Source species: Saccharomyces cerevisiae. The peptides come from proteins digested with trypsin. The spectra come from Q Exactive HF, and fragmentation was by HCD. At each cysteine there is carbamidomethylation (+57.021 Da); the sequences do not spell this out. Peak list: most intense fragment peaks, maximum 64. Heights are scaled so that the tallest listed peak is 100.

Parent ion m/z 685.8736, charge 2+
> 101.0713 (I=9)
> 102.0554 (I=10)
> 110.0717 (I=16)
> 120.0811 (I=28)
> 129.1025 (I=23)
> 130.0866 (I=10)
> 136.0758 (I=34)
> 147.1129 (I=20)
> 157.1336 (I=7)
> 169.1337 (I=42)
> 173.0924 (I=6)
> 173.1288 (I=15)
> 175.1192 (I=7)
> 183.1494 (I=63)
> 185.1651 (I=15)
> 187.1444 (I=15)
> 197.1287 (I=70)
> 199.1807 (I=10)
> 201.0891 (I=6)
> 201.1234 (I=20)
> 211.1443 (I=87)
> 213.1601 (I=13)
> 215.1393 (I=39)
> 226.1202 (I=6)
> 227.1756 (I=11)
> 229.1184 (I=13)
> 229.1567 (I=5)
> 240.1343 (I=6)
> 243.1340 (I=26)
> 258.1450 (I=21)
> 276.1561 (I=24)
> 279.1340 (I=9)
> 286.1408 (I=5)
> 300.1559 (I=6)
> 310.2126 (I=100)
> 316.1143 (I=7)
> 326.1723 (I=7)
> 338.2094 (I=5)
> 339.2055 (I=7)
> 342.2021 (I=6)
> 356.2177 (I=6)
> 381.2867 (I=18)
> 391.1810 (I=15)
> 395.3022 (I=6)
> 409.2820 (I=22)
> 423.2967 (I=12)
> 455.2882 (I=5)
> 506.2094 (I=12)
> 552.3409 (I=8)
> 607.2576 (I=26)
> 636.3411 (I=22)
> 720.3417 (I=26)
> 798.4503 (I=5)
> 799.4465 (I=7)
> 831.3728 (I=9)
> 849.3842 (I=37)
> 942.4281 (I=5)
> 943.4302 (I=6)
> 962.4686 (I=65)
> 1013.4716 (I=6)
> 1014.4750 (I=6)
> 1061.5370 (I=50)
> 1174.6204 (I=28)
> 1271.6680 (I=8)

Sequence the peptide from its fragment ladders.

With a charge of 2+, the precursor at m/z 685.8736 amounts to 1369.733 Da as a neutral molecule.

Take water plus a proton (19.018) as the start and read the y series from the C-terminus:
y1 147.1129: +128.0951 = K
y2 276.1561: +129.0432 = E
y3 391.1810: +115.0249 = D
y4 506.2094: +115.0284 = D
y5 607.2576: +101.0482 = T
y6 720.3417: +113.0841 = L/I
y7 849.3842: +129.0425 = E
y8 962.4686: +113.0844 = L/I
y9 1061.5370: +99.0684 = V
y10 1174.6204: +113.0834 = L/I
y11 1271.6680: +97.0476 = P
MH+ - last y ion: 99.07 = V

b ladder (N-terminus first), start = proton (1.007):
b2 197.1287: +196.1214 = a gap that could be P + V
b3 310.2126: +113.0839 = L/I
b4 409.2820: +99.0694 = V

The matched peptide reads VPLVIELTDDEK and has a calculated mass of 1369.734 Da. These steps cannot tell L from I.

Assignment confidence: high
Fragment annotation:
imm(E): 102.0554
y1-18: 129.1025
y1-17: 130.0866
y1: 147.1129
a2: 169.1337
int PL-28: 183.1494
int LV-28: 185.1651
int LT-28: 187.1444
b2: 197.1287
int PL: 211.1443
int LV: 213.1601
int LT: 215.1393
int IE: 243.1340
y2-18: 258.1450
y2: 276.1561
b3: 310.2126
int IEL-18: 338.2094
int VIE: 342.2021
int IEL: 356.2177
a4: 381.2867
y3: 391.1810
b4: 409.2820
int PLVI: 423.2967
int LVIE: 455.2882
y4: 506.2094
int PLVIE: 552.3409
y5: 607.2576
y11(2+): 636.3411
y6: 720.3417
y7-18: 831.3728
y7: 849.3842
y8: 962.4686
y9: 1061.5370
y10: 1174.6204
y11: 1271.6680